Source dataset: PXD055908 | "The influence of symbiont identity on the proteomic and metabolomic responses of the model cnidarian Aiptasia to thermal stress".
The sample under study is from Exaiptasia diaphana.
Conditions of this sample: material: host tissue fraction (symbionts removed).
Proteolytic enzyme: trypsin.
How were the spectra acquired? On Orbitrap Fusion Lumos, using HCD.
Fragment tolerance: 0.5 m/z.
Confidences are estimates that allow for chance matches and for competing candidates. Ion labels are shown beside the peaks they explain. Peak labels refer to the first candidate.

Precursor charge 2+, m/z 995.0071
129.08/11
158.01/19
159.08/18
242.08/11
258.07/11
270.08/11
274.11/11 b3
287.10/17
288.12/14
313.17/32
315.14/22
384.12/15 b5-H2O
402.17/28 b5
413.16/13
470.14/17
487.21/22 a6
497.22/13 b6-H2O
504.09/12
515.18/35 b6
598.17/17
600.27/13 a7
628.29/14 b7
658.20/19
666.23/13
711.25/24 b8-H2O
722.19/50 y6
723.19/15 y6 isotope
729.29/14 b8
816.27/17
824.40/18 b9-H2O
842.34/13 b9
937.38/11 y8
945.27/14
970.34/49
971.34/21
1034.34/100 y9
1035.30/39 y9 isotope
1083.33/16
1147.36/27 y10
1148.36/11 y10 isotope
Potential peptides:
- SGEAGIITLIPSKPM[Oxidation]C[Carbamidomethyl]VEA: 99%
Modified residues: oxidation on M15 and carbamidomethylation on C16 | Chemical formula: C85H145N21O29S2 | Calculated monoisotopic mass: 1987.9959 Da | Share of listed intensity explained: 56% | Cleavages seen: 9 of 18 | From protein: Elongation factor 1-alpha (A0A913XGE3) | Protein positions: 405-423 | Protein's organism: Exaiptasia diaphana | Stretches of unproven order: S1-E3, A4-G5, S12-K13, P14-A19